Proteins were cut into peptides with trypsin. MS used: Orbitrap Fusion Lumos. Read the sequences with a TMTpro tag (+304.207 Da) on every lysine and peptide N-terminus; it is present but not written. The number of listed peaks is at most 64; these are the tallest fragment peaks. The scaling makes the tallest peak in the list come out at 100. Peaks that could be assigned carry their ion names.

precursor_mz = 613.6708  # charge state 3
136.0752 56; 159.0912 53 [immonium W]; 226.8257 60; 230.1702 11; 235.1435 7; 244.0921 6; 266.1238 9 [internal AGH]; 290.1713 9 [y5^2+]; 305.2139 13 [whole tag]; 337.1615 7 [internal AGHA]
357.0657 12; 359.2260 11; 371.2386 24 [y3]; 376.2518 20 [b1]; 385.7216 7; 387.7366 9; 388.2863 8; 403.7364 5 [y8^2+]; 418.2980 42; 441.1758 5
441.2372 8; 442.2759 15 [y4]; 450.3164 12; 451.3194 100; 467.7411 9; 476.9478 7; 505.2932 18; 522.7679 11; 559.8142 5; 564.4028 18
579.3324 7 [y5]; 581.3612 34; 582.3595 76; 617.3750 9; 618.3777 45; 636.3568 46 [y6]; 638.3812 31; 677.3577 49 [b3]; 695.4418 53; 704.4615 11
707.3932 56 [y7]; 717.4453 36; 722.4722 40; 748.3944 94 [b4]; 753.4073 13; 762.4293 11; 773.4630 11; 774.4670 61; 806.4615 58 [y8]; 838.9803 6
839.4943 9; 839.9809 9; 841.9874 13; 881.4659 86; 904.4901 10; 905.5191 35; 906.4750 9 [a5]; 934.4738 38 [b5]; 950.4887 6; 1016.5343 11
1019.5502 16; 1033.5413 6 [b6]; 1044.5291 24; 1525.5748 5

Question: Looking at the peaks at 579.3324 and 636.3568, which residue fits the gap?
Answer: It works out to 57.0244, which fits glycine (G) (residue mass 57.0215).

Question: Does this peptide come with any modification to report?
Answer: No, there is none to report.

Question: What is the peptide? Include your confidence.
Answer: AWDAWVVAGHAPVR, probability 0.99

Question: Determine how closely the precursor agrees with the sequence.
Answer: The calculated value is m/z 613.6710, and the resulting error is -0.4 ppm.